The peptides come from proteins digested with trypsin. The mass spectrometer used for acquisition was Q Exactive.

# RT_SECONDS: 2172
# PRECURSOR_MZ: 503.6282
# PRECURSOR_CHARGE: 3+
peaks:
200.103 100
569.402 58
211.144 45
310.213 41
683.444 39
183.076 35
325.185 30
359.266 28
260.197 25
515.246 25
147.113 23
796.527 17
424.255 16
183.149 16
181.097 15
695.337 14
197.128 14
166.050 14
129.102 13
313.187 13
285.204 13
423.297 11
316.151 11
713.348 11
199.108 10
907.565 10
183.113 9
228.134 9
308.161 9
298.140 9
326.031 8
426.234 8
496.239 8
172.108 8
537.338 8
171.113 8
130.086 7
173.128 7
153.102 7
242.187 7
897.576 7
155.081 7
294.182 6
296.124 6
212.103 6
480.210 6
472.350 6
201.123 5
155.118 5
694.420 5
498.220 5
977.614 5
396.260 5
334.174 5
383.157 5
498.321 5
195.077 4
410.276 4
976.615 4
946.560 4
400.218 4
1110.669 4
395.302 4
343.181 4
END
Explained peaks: y1 at 147.113, y2 at 260.197, y3 at 359.266, y4 at 472.350, y5 at 569.402, y5^2 at 285.204, y6 at 683.444, y7 at 796.527, y8 at 897.576, b2 at 200.103, b3 at 313.187, b4 at 400.218, b5 at 515.246, b7 at 713.348, y1-H2O at 129.102, y1-NH3 at 130.086, y2-H2O at 242.187, y9-H2O at 976.615, b2-NH3 at 183.076, b5-NH3 at 498.220, b7-H2O at 695.337, a2 at 172.108, internal PT-CO at 171.113, internal LS-CO at 173.128, internal PT-H2O at 181.097, internal LS-H2O at 183.113, internal PL-CO at 183.149, internal PT at 199.108, internal LS at 201.123, internal PL at 211.144, internal NP at 212.103, internal LN at 228.134, internal LSD-H2O at 298.140, internal PLV at 310.213, internal LSD at 316.151, internal LNP at 325.185, internal PLVL at 423.297, internal NPLV at 424.255, internal PTLN at 426.234, y9-H2O M+1 at 977.614
Likeliest peptide: AQLSDPTLNPLVLK
Confidence: high
Molecular formula: C68H117N17O21
Precursor error: +1.2 ppm
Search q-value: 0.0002
Observed mass: 1507.863 Da
Stretches of unproven order: A1-Q2